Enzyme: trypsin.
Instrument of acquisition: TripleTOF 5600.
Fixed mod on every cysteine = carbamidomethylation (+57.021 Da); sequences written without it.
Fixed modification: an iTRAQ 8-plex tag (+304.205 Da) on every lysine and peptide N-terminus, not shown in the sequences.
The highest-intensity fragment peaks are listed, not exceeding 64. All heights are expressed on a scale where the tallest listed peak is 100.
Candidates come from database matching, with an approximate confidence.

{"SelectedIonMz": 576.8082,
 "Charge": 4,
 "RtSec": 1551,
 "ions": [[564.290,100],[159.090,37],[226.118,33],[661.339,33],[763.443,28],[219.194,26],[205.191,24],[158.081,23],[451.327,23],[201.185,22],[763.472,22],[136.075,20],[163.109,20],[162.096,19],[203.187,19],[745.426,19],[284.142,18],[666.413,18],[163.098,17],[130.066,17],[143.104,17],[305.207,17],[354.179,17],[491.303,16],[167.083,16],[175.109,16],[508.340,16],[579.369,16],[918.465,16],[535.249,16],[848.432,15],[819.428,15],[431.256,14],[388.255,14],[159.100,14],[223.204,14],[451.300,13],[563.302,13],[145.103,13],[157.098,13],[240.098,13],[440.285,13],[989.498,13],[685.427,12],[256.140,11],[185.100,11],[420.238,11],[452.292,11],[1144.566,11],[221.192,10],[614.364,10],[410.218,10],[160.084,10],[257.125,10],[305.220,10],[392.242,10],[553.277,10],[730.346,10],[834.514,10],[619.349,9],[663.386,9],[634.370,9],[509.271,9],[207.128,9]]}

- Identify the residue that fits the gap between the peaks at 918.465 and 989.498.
  The spacing of 71.033 matches alanine (A), whose residue mass is 71.037.

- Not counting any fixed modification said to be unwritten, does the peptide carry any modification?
  No, none to report.

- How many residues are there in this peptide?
  Number of residues: 17.

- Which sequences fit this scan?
  GSDPWAAPQQQAPSAGK, probability 0.99

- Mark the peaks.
  508.340: y2 | 579.369: y3 | 666.413: y4 | 763.472: y5 | 834.514: y6 | 564.290: b3 | 661.339: b4 | 918.465: b6 | 989.498: b7 | 431.256: b2-H2O | 354.179: int(PQQ) | 553.277: int(PQQQA) | 159.090: immonium W

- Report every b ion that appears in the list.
  b3, b4, b6 and b7.

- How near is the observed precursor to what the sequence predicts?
  The calculated m/z equals 576.8103; accordingly, the error equals -3.6 ppm.

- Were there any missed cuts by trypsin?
  Zero missed sites.

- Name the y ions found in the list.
  y2, y3, y4, y5 and y6.